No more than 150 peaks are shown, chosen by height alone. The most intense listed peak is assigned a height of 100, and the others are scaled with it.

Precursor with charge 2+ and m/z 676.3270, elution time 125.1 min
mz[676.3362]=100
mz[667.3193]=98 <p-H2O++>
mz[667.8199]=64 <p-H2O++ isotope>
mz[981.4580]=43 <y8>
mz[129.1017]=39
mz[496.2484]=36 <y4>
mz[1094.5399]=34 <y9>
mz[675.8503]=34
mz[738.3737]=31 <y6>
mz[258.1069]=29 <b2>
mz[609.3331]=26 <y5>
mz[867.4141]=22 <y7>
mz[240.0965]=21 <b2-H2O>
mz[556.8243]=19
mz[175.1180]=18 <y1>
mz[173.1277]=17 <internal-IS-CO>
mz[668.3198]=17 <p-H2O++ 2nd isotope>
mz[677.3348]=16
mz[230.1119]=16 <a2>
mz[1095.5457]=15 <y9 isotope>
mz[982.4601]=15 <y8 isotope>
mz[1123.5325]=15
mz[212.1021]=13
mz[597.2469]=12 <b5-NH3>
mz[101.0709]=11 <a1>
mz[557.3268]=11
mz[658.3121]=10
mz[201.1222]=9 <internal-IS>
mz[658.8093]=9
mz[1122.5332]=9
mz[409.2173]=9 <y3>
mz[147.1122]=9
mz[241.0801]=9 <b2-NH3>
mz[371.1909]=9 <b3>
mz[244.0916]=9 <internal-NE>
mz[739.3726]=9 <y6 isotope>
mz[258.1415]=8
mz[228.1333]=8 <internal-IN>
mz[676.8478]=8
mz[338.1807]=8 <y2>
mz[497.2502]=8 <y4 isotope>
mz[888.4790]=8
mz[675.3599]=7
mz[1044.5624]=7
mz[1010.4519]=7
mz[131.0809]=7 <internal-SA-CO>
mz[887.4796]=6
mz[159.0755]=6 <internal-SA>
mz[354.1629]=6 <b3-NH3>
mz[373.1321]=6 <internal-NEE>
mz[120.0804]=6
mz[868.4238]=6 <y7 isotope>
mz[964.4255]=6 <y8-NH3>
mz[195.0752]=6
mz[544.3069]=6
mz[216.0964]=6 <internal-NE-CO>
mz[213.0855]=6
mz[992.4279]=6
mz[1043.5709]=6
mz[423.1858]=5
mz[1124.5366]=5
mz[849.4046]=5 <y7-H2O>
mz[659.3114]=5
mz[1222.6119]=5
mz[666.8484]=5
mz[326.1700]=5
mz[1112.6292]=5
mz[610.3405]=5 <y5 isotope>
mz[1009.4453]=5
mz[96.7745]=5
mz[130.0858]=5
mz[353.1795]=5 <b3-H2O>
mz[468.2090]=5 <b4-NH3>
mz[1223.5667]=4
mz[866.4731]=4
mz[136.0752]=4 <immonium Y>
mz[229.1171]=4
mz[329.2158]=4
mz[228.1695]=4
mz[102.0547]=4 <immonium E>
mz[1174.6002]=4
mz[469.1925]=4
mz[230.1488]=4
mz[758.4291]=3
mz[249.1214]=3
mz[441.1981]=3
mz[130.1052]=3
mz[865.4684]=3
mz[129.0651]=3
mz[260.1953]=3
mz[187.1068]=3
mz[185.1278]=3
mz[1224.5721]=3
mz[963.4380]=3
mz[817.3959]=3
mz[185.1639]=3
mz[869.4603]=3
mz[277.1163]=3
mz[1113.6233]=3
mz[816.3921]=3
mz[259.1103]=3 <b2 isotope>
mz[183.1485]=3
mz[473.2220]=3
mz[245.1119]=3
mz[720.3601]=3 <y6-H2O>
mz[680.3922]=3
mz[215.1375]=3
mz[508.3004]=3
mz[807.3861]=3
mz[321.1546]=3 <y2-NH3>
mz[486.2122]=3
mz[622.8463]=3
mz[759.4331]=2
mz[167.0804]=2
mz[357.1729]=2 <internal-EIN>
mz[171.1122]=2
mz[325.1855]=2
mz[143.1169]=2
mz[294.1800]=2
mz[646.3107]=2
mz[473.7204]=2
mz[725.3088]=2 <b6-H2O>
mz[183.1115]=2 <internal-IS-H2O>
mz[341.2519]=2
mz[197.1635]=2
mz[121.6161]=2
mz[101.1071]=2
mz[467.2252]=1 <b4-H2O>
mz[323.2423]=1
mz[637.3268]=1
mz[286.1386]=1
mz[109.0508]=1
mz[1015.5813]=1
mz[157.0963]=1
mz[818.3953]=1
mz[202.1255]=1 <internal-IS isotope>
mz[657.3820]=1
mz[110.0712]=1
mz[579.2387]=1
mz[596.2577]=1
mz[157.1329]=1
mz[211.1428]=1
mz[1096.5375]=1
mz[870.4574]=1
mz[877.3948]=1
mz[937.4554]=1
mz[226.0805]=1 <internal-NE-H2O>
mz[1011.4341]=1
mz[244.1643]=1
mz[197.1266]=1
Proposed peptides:
1. QEINEEISAYR, 0.99
Elemental formula: C57H90N16O22 | Calculated monoisotopic mass: 1350.6416 Da | Precursor mass error: -1.6 ppm | Share of listed intensity explained: 54%

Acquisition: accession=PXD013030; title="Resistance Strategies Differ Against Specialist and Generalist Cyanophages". Sample details: organism: Synechococcus; treatment: cyanophage infection. The digesting enzyme was trypsin. MS/MS on Q Exactive, fragmentation by HCD.